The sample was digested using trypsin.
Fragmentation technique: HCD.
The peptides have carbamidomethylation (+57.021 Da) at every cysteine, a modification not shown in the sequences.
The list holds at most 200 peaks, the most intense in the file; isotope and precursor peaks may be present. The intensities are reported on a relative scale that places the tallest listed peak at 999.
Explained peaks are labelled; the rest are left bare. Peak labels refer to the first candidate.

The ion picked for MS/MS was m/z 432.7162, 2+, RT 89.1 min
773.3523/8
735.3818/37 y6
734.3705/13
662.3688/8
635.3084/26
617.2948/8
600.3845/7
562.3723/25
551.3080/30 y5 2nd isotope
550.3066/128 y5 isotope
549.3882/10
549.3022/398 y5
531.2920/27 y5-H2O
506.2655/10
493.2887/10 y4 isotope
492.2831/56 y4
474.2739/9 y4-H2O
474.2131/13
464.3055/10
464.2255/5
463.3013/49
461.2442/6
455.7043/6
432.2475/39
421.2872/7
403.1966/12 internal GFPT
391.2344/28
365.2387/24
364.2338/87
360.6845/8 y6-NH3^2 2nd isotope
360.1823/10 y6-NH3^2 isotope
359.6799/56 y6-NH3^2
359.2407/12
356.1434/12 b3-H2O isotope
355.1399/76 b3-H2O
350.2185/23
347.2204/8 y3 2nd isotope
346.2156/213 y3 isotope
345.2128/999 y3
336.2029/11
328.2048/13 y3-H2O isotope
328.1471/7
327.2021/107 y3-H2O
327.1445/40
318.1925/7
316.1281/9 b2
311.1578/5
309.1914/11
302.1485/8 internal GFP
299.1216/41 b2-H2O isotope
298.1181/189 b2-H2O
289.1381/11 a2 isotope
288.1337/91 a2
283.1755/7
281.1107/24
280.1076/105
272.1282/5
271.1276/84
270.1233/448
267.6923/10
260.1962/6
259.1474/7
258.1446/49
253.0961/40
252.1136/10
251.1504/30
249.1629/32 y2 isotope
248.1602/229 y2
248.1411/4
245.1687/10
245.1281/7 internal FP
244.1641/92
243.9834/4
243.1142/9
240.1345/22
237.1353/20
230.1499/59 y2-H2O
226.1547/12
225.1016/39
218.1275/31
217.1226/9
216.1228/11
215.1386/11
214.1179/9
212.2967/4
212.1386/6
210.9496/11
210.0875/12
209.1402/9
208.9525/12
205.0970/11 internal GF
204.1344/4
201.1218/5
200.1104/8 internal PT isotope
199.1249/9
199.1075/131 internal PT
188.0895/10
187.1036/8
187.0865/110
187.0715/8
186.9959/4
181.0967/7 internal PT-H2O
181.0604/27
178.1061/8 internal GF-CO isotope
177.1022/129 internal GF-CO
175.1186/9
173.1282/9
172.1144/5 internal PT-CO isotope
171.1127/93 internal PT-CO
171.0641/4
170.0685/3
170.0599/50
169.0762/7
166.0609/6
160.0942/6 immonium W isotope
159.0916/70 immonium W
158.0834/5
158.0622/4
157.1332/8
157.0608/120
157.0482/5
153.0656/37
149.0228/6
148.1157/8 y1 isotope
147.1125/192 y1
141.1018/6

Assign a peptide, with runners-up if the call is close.
EWGFPTK (prob. 99%)
Probably mixed in: IIHVVVEDFPK, 3+, precursor 432.58. Ions: y2 244.1641, b3 364.2338, y3 391.2344, b4 463.3013, b5 562.3723, y6 734.3705